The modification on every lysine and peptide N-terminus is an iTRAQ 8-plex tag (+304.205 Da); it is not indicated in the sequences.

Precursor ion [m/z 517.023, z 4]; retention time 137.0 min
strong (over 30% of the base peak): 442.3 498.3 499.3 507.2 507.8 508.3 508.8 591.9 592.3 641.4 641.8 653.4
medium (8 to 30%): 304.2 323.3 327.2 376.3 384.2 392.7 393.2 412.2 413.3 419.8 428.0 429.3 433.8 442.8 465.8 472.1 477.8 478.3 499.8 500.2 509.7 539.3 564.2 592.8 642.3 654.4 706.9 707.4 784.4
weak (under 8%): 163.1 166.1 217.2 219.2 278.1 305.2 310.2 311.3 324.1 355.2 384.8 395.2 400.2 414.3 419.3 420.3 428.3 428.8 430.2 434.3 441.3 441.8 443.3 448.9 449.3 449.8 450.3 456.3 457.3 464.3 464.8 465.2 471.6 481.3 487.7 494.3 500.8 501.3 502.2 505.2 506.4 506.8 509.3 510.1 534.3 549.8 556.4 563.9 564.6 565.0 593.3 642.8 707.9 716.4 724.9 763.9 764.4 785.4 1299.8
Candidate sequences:
- AYNMVDIIHSVVDER - high
Modified residues: only the fixed ones | Monoisotopic mass: 2064.0617 Da | Explained intensity: 33% | Protein's organism: Homo sapiens | Observed mass: 2064.063 Da
Annotated peaks: 304.2 [y2], 327.2 [b3++], 376.3 [b1], 392.7 [b4++], 412.2 [y7-H2O++], 419.3 [y3], 428.0 [y11+++], 442.3 [b5++], 477.8 [y8++], 499.8 [b6++], 534.3 [y9++], 539.3 [b2], 556.4 [b7++], 564.2 [y14+++], 591.9 [y10++], 641.4 [y11++], 653.4 [b3], 654.4 [b3 isotope], 706.9 [y12++], 724.9 [b10++], 763.9 [y13++], 784.4 [b4], 785.4 [b4 isotope]

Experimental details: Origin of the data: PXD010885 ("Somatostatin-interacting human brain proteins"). Origin (species): Homo sapiens. The sample: material: brain frontal lobe extract; clinical group: non-dementia postmortem; extract: streptavidin affinity capture eluate with biotinylated somatostatin peptide baits; mixed baits: SST28, SST14, SST14Δ7–10 control. The enzyme used for digestion was trypsin. Instrument: Orbitrap Fusion ETD, CID. Expect fragment mass errors of up to 0.5 m/z.